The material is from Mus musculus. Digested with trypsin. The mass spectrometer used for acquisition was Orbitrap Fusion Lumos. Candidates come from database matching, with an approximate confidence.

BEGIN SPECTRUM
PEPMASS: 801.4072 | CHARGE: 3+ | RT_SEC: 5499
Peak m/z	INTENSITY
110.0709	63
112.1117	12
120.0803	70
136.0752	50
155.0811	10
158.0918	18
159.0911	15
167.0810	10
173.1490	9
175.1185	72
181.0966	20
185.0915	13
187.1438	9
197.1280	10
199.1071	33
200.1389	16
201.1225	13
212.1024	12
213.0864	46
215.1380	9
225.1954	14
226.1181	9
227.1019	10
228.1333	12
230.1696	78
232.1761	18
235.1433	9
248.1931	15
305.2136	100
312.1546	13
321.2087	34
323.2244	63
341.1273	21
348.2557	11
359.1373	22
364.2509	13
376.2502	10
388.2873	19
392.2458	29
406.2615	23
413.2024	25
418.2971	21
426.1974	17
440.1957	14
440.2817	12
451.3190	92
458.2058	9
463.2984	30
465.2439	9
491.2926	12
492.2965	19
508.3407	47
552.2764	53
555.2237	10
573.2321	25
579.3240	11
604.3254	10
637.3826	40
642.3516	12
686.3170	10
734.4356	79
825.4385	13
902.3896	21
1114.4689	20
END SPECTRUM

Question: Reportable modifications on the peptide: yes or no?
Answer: Yes. On the peptide: carbamidomethylation on C1 and a TMTpro tag on K19.

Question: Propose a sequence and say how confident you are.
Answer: C(+57.02)PTVDIDTPDVNIEVPEGK(+304.21)
Conf.: high

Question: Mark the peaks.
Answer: [(305.2136, "tag ion"), (312.1546, "internal-PDV"), (341.1273, "b3-H2O"), (359.1373, "b3"), (413.2024, "internal-PTVD"), (426.1974, "internal-PDVN"), (440.1957, "b4-H2O"), (451.3190, "y1"), (458.2058, "b4"), (508.3407, "y2"), (555.2237, "b5-H2O"), (573.2321, "b5"), (637.3826, "y3"), (686.3170, "b6"), (734.4356, "y4"), (902.3896, "b8"), (1114.4689, "b10")]

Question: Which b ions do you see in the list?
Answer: b3, b4, b5, b6, b8 and b10.

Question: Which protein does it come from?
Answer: AHNAK nucleoprotein (Ahnak, E9Q616), residues 4201 to 4219.

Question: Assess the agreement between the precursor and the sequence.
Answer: By calculation the m/z is 801.4075, which means an error of -0.4 ppm.

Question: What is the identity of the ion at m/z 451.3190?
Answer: m/z 451.3190 corresponds to y1, i.e. the last residue (K), charge 1+.